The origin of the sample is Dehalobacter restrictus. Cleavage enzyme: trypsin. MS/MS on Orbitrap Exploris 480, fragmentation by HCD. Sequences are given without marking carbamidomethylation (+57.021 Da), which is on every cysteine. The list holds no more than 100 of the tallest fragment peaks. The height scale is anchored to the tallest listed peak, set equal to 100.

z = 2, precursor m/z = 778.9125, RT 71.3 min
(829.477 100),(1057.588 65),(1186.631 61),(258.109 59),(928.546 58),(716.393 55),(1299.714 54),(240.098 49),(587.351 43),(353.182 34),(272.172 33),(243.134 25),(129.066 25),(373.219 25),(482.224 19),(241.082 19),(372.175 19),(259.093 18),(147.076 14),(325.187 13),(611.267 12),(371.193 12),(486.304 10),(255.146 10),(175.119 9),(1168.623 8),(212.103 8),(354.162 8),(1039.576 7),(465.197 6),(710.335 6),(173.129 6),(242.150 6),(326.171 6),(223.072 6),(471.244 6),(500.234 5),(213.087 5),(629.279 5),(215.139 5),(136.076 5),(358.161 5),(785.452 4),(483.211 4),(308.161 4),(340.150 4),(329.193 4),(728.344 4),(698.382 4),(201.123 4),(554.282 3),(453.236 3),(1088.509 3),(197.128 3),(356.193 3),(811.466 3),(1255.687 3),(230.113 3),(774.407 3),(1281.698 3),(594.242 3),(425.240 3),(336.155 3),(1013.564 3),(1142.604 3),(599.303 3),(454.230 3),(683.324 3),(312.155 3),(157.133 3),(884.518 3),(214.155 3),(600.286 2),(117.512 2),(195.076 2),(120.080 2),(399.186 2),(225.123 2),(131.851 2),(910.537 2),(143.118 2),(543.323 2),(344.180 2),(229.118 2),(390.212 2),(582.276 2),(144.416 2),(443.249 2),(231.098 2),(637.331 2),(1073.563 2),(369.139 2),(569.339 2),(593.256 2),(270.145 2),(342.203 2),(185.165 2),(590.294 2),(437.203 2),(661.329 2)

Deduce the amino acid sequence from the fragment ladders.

For the precursor at m/z 778.9125 in charge state 2+, the neutral mass is 1555.810 Da.

y series from the C-terminal end, starting value H2O + H+ (19.018):
y1 175.119: +156.101 = R
y2 272.172: +97.053 = P
y3 373.219: +101.047 = T
y4 486.304: +113.085 = L/I
y5 587.351: +101.047 = T
y6 716.393: +129.042 = E
y7 829.477: +113.084 = L/I
y8 928.546: +99.069 = V
y9 1057.588: +129.042 = E
y10 1186.631: +129.043 = E
y11 1299.714: +113.083 = L/I
Between the last y ion and the whole peptide (MH+): 257.10 = a gap, perhaps A + W, or E + Q

From the N-terminus, the b series, with one proton (1.007) as its origin:
b2 258.109: +257.102 = a gap, perhaps A + W, or C(+57.02) + P, or E + Q
b3 371.193: +113.084 = L/I
b4 500.234: +129.041 = E
b5 629.279: +129.045 = E
b6 728.344: +99.065 = V

The steps fix [gap 257.102]LEEVLETLTPR, where a mass stands for residues that they leave open. L = Leu or Ile.

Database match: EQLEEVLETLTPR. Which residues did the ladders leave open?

EQ accounts for the 257.102 gap (calc. 257.101).
Total: 1555.809 Da calculated, 1555.810 Da from the precursor.

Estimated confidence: 0.99
Fragment annotation:
y1 175.12
y2 272.17
y3 373.22
y4 486.30
y5 587.35
y6 716.39
y7 829.48
y8 928.55
y9 1057.59
y10 1186.63
y11 1299.71
b2 258.11
b3 371.19
b4 500.23
b5 629.28
b6 728.34
y2-NH3 255.15
y3-NH3 356.19
y5-H2O 569.34
y6-H2O 698.38
y7-H2O 811.47
y8-H2O 910.54
y9-H2O 1039.58
y10-H2O 1168.62
y11-H2O 1281.70
b2-H2O 240.10
b2-NH3 241.08
b3-H2O 353.18
b3-NH3 354.16
b4-H2O 482.22
b4-NH3 483.21
b5-H2O 611.27
b6-H2O 710.34
a2 230.11
TL-H2O internal 197.13
EV-CO internal 201.12
ET-H2O internal 213.09
QL-CO internal 214.16
TL internal 215.14
LE-H2O internal 225.12
EV internal 229.12
ET internal 231.10
QL internal 242.15
LE internal 243.13
EE internal 259.09
LET-H2O internal 326.17
EEV-H2O internal 340.15
EVL internal 342.20
LET internal 344.18
EEV internal 358.16
LEE internal 372.18
VLET internal 443.25
LEEV internal 471.24